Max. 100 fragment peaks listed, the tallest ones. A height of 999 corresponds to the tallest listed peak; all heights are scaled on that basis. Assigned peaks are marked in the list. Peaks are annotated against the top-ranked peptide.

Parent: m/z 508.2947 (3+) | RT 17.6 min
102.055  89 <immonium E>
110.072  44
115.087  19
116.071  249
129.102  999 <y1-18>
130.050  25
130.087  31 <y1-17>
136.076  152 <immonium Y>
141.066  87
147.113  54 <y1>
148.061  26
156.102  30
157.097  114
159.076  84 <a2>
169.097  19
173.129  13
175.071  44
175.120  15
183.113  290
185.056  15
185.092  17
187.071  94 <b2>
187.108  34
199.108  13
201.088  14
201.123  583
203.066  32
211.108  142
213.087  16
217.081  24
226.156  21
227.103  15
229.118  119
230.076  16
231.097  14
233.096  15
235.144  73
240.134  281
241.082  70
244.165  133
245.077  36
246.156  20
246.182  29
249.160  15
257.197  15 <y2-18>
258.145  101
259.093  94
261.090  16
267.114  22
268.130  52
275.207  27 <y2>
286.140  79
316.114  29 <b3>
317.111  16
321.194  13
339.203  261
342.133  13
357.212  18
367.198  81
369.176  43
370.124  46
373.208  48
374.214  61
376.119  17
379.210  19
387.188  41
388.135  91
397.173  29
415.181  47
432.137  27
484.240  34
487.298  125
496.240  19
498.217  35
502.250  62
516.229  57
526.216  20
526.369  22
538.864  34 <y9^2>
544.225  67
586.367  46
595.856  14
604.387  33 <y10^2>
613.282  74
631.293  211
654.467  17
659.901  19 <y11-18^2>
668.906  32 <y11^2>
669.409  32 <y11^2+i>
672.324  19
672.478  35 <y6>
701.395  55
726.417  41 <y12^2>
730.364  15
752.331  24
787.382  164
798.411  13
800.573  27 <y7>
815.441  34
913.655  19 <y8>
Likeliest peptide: ADEMYLKGKLVKK
Chance of being right: 0.90
Molecular formula: C69H119N17O19S | Share of listed intensity explained: 27% | Bond coverage: 9 of 12 | Measured neutral mass: 1521.862 Da

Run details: Species: Siniperca chuatsi. Conditions of this sample: material: fermented fish (Chouguiyu); treatment: spontaneous fermentation; time: 8 days fermentation; extract: peptide extract (0.01 M HCl, ethanol deproteinised). No digest: the peptides were measured without adding a protease. The measurements used Q Exactive HF as the mass spectrometer and HCD for fragmentation.